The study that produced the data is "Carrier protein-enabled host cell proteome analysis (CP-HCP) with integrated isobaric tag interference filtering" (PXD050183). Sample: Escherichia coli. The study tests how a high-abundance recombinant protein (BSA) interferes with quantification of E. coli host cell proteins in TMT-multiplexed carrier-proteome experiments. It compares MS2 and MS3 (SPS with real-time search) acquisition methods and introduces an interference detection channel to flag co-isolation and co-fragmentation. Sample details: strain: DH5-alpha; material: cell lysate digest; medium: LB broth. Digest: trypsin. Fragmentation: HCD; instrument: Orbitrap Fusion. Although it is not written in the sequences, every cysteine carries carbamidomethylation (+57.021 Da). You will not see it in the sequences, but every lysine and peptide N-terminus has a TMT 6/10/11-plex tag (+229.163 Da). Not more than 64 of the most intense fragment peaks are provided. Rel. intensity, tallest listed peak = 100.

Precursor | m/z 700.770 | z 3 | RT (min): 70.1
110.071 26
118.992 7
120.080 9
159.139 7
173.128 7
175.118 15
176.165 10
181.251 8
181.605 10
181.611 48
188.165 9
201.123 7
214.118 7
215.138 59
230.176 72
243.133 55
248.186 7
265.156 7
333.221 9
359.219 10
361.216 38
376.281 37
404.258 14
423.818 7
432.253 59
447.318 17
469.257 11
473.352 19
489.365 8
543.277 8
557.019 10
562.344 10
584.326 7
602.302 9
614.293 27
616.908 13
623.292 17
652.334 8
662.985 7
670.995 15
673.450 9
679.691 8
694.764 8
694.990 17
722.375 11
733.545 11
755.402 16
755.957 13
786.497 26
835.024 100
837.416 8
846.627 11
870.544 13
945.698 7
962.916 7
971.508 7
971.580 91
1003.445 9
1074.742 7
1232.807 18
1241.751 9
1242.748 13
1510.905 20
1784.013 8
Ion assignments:
mz,ion
376.281,y1
733.545,y2
846.627,y3
423.818,y3²⁺
945.698,y4
473.352,y4²⁺
1074.742,y5
1232.807,y7
616.908,y7²⁺
673.450,y8²⁺
786.497,y10²⁺
835.024,y11²⁺
557.019,y11³⁺
870.544,y12²⁺
361.216,b1
432.253,b2
755.402,b5
333.221,a1
404.258,a2
694.764,parent-H2O³⁺
Top hit: MAPPQ[+0.9840]ISAEVLKK
Reliability: 0.98
Elemental formula: C87[13C]12H169N18[15N]3O25S
Calculated mass: 2099.2633 Da
Matched intensity: 37%
Bond coverage: 10 of 12
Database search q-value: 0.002
Precursor neutral mass: 2099.288 Da
Residues the ladder does not order: P4-Q5, S7-A8